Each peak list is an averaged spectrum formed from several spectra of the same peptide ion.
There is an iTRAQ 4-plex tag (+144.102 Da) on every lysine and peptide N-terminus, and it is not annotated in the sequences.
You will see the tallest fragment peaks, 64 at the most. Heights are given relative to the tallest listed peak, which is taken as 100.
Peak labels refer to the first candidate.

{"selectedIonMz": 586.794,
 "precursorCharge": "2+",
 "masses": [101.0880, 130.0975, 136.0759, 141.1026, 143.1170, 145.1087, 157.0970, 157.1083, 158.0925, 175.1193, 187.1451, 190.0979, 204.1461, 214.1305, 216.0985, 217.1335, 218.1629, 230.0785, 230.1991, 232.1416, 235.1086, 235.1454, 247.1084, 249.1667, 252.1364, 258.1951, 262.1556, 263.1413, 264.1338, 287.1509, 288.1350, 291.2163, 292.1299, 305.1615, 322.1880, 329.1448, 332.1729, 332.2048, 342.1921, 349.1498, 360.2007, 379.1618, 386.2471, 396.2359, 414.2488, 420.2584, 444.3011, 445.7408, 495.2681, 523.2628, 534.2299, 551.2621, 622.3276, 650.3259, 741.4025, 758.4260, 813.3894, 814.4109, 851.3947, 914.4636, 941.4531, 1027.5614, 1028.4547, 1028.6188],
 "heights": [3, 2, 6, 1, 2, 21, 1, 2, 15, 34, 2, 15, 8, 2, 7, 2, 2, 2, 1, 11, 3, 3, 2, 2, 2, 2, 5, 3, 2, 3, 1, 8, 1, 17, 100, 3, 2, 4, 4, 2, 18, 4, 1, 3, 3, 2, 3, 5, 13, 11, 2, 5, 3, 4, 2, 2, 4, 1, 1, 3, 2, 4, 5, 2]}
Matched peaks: 175.1193: y1+ +R | 322.1880: y2+ +F | 551.2621: y5+ +GGD | 650.3259: y6+ +V | 813.3894: y7+ +Y | 941.4531: y8+ +Q | 232.1416: b1+ +S | 360.2007: b2+ +Q | 523.2628: b3+ +Y | 622.3276: b4+ +V | 851.3947: b7+ +GGD | 157.1083: y1-H2O+ | 158.0925: y1-NH3+ | 305.1615: y2-NH3+ | 534.2299: y5-NH3+ | 342.1921: b2-H2O+ | 204.1461: a1+ | 332.2048: a2+ | 495.2681: a3+ | 157.0970: internal VG | 230.0785: internal GGD | 235.1454: internal YV-CO | 263.1413: internal YV | 264.1338: internal QY-CO | 292.1299: internal QY | 329.1448: internal VGGD | 136.0759: Y immonium | 145.1087: tag ion
Matches:
* SQYVGGDFR, probability 99%
Mods: only the fixed ones
Calculated monoisotopic mass: 1171.5744 Da
Intensity explained: 73%

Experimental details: Origin (species): Arabidopsis thaliana. Fragmentation used: HCD.